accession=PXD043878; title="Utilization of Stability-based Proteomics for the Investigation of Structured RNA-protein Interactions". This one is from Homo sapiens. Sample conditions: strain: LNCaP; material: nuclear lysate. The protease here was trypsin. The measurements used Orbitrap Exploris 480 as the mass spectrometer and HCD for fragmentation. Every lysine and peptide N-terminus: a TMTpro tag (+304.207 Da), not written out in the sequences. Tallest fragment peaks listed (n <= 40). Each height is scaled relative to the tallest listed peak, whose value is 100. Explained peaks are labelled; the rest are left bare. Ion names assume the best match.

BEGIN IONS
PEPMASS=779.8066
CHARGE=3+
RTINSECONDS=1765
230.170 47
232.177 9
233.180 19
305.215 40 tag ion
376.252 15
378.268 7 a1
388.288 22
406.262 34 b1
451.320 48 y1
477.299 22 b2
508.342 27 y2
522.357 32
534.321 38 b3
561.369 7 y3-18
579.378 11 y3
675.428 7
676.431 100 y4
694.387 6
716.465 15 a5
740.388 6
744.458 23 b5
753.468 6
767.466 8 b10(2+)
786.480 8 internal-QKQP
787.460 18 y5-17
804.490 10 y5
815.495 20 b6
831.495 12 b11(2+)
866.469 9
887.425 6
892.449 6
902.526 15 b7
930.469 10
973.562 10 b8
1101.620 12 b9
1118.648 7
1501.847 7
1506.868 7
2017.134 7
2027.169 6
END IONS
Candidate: TAGPIASAQKQPAGK (confidence 0.99)
Precursor mass error: -0.8 ppm
Intensity explained: 67%
From protein: Microtubule-associated protein 4 (MAP4, P27816)
Position in protein: 977-991
Species: Homo sapiens
Stretches of unproven order: P4-I5